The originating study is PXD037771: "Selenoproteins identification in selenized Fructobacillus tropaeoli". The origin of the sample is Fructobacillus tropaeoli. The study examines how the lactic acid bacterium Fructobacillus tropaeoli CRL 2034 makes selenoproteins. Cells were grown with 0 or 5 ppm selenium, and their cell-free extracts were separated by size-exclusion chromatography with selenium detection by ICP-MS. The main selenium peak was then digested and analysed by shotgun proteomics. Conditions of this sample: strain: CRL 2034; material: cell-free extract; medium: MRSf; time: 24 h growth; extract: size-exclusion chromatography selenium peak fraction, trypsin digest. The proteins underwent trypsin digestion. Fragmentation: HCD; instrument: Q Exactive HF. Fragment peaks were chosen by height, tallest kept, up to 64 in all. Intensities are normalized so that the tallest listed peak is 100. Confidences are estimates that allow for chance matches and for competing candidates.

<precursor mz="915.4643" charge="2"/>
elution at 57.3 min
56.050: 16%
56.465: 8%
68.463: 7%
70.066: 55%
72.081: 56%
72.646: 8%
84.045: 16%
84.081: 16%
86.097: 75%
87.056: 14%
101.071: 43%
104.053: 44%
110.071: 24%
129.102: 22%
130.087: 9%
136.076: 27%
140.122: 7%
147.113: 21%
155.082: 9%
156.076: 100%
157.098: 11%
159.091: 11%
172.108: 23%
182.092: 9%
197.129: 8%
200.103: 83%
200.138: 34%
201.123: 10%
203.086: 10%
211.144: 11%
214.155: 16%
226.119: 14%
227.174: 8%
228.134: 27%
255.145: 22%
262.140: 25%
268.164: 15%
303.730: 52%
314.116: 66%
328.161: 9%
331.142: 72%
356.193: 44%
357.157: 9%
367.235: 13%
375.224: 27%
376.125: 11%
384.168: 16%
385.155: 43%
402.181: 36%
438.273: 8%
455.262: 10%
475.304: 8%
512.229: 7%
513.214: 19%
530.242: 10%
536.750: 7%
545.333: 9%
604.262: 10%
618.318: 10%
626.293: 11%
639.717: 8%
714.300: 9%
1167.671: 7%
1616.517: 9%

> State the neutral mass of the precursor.
Multiplying (m/z − 1.00728) by 2 gives a neutral mass of 1828.914 Da.

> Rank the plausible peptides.
QAMAQIGQLGVDYVTVH
Assignment confidence: 99%

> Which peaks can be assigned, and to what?
156.076: y1
200.103: b2
86.097: imm L/I
331.142: b3
314.116: b3-NH3
72.081: imm V
104.053: imm M
356.193: y3
101.071: a1
385.155: b4-NH3
402.181: b4
136.076: imm Y
110.071: imm H
172.108: a2
255.145: y2
129.102: internal GV-CO
513.214: b5-NH3
384.168: b4-H2O
84.045: imm Q-NH3
157.098: internal GV
626.293: b6-NH3
455.262: y4
201.123: internal VT
530.242: b5
618.318: y5
203.086: internal AM
182.092: b2-H2O
512.229: b5-H2O

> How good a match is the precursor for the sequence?
-0.1 ppm, based on a calculated m/z of 915.4644.